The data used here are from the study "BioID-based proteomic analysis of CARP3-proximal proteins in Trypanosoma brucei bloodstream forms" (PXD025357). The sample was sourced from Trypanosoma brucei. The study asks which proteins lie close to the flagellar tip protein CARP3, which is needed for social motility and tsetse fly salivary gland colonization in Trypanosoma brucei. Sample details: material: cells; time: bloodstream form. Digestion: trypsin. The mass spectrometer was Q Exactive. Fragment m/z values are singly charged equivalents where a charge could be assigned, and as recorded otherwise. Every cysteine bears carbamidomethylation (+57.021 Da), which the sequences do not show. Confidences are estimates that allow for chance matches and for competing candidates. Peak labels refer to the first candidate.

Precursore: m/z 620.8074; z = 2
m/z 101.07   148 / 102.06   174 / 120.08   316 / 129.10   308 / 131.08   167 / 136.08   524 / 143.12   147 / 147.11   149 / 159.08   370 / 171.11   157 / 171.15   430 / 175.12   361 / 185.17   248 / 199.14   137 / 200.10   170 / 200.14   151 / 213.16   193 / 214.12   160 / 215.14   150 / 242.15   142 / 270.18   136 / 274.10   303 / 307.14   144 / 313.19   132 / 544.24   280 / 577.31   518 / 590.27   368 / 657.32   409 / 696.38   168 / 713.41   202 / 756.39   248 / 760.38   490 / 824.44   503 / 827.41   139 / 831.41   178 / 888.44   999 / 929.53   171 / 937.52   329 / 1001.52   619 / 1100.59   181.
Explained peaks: 147.11 (y1 +K), 307.14 (y2 +C), 827.41 (y6), 214.12 (b2 +VN), 129.10 (y1-H2O), 102.06 (Imm-E), 136.08 (Imm-Y)
What it could be:
1. VNEAIYLMCK (prob. 90%)
Mods: only the fixed ones
Molecular formula: C54H89N13O16S2
Precursor error: +0.9 ppm
Backbone bonds with an ion: 4 of 9
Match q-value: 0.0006
Protein: 40S ribosomal protein S5, putative (Tb11.02.4170, Q385D9)